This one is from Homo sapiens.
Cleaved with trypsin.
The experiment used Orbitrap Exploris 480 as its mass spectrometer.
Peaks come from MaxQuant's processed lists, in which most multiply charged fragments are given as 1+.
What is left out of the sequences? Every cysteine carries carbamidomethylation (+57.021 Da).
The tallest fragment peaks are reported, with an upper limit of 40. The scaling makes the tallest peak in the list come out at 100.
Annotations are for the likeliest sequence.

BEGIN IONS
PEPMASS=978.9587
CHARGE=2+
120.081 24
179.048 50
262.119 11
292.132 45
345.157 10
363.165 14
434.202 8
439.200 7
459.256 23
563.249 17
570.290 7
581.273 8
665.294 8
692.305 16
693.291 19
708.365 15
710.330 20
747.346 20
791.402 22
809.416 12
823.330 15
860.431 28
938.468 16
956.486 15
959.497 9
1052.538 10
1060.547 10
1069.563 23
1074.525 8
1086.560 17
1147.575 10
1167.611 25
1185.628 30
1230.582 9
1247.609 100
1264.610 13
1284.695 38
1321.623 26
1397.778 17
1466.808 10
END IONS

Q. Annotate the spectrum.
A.
* 179.05 = y(1) +C
* 292.13 = y(2) +L
* 439.20 = y(3) +F
* 1247.61 = y(11)
* 262.12 = b(2) +FN
* 363.17 = b(3) +T
* 581.27 = b(5) +FA
* 1074.53 = b(10)
* 1230.58 = y(11)-NH3
* 345.16 = b(3)-H2O
* 692.31 = b(6)-H2O
* 693.29 = b(6)-NH3
* 434.20 = internal NTFA
* 120.08 = Imm-F

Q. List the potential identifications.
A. {"FNTFAEPGPITNQTFLC": "98%"}

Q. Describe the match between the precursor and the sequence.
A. Calculation gives m/z 978.9617, hence an error of -3.0 ppm.